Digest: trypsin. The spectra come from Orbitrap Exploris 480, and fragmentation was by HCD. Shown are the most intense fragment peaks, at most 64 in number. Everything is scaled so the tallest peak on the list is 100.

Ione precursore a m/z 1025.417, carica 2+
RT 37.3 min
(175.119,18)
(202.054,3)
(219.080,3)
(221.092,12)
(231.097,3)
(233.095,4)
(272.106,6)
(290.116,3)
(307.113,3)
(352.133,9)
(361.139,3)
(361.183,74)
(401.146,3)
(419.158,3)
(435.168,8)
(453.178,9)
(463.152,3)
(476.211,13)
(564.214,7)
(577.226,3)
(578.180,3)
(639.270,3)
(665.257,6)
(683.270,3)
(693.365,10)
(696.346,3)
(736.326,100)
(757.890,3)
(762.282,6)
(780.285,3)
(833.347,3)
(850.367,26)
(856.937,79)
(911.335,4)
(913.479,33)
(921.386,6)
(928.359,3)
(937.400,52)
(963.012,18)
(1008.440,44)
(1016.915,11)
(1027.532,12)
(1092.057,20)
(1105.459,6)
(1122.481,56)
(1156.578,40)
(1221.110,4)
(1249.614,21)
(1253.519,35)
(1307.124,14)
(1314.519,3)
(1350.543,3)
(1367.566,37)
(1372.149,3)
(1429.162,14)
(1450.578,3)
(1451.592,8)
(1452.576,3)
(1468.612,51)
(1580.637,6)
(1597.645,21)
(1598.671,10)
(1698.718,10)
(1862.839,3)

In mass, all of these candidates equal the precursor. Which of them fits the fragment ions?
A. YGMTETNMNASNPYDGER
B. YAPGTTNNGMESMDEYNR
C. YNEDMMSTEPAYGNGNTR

(A)
b and y ions with a match: 20 for A, 1 for B and 1 for C.

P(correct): 99%
Peak annotations: 175.119 (y1), 221.092 (b2), 231.097 (internal TE), 233.095 (internal MT), 272.106 (internal GMT-H2O), 290.116 (internal GMT), 352.133 (b3), 361.183 (y3), 419.158 (internal GMTE), 435.168 (b4-H2O), 453.178 (b4), 476.211 (y4), 564.214 (b5-H2O), 639.270 (y5), 665.257 (b6-H2O), 683.270 (b6), 736.326 (y6), 780.285 (b7-NH3), 833.347 (y7-NH3), 850.367 (y7), 911.335 (b8-NH3), 928.359 (b8), 937.400 (y8), 1008.440 (y9), 1105.459 (y10-NH3), 1122.481 (y10), 1253.519 (y11), 1314.519 (b12), 1350.543 (y12-NH3), 1367.566 (y12), 1451.592 (y13-NH3), 1468.612 (y13), 1580.637 (y14-NH3), 1597.645 (y14), 1698.718 (y15)